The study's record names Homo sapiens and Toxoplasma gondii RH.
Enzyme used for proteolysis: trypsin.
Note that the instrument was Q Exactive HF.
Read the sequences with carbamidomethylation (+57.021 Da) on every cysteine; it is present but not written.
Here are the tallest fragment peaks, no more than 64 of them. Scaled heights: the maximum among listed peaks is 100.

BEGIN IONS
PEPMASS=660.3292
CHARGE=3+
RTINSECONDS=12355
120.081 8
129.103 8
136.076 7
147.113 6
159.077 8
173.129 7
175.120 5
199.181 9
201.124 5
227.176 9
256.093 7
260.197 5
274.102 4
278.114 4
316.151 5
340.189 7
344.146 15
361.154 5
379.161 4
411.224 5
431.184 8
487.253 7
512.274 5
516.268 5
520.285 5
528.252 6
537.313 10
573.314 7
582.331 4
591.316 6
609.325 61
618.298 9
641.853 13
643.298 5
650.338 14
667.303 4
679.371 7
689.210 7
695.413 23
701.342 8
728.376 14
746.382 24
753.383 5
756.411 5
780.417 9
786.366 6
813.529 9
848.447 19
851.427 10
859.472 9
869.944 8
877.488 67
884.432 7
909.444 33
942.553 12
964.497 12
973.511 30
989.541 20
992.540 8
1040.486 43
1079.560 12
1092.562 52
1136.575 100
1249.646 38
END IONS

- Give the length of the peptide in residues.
  Length: 17 residues.

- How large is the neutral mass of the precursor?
  Computed: 1977.966 Da. Method: (m/z − 1.00728) × 3.

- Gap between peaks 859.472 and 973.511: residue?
  The gap is 114.039, which matches asparagine (N), residue mass 114.043.

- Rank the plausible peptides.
  DASLDDIIYNLHPTYTK
Conf.: 99%

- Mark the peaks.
  129.10 = y1-H2O | 136.08 = Y immonium | 147.11 = y1 | 159.08 = a2 | 256.09 = b3-H2O | 274.10 = b3 | 316.15 = internal SLD | 344.15 = internal LDD | 411.22 = y3 | 487.25 = y8²⁺ | 512.27 = y4 | 591.32 = y5-H2O | 609.33 = y5 | 728.38 = y6-H2O | 746.38 = y6 | 859.47 = y7 | 973.51 = y8 | 1136.58 = y9 | 1249.65 = y10

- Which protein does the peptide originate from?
  Putative ubiquitin specific protease 39 isoform 2 (BN1205_013510, B6KQU2, Toxoplasma gondii), residues 153 to 169.